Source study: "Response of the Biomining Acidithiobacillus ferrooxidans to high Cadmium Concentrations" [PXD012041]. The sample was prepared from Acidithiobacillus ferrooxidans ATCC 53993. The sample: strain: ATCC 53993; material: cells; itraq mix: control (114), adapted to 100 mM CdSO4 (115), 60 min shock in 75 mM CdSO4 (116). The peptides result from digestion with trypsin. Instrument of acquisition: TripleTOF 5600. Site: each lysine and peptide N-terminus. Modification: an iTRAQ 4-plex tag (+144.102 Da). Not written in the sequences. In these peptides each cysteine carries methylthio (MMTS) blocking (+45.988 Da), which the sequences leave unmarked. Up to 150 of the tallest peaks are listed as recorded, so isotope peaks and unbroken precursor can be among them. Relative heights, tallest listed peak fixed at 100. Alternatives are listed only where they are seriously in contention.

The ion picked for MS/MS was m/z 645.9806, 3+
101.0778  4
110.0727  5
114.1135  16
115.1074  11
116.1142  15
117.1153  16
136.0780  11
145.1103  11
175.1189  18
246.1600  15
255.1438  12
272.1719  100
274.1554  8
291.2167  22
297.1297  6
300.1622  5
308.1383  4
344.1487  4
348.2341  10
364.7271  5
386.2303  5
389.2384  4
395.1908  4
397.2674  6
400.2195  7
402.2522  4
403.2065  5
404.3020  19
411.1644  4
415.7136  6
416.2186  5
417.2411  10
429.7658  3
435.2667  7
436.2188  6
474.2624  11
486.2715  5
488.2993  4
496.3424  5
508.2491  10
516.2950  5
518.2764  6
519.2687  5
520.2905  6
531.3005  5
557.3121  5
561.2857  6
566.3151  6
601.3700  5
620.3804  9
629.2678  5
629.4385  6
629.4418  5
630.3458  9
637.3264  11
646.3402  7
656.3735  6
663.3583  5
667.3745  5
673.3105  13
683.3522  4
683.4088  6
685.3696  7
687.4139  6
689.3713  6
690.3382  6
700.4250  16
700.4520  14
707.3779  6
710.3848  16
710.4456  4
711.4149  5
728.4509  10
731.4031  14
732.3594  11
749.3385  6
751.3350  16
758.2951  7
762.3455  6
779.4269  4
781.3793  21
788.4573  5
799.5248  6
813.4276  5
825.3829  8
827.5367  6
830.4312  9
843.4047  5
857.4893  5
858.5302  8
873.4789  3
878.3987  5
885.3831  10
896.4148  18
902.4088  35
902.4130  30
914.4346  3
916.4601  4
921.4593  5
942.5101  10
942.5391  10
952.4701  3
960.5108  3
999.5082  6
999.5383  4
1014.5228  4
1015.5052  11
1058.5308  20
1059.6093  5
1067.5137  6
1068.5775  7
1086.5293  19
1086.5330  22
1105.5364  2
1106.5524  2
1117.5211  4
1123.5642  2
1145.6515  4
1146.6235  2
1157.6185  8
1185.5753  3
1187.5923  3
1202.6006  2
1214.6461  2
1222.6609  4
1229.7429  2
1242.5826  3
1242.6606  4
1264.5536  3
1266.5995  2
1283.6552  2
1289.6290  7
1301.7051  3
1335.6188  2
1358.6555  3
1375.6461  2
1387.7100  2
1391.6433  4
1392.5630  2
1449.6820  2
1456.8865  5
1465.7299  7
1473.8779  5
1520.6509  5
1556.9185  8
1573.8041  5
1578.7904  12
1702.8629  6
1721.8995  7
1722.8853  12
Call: EMREPDLAVGSGYDPR
Est. probability: 99%
Modified residues: only the fixed ones; Chemical formula: C79[13C]3H130N23[15N]O28S; Precursor mass error: -4.0 ppm; Explained intensity: 30%; Cleavages seen: 9 of 15; Precursor neutral mass: 1934.920 Da
Assignments:
- y1, 175.12
- y2, 272.17
- y7, 751.34
- y9, 921.46
- y13, 1375.65
- b1, 274.16
- b3, 561.29
- b4, 690.34
- b6, 902.41
- b7, 1015.51
- b7^2, 508.25
- b8, 1086.53
- y2-NH3, 255.14
- b4-NH3, 673.31
- b6-NH3, 885.38
- a1, 246.16
- Imm-Y, 136.08
- tag ion, 145.11
- reporter, 114.11
- reporter, 115.11
- reporter, 116.11
- reporter, 117.12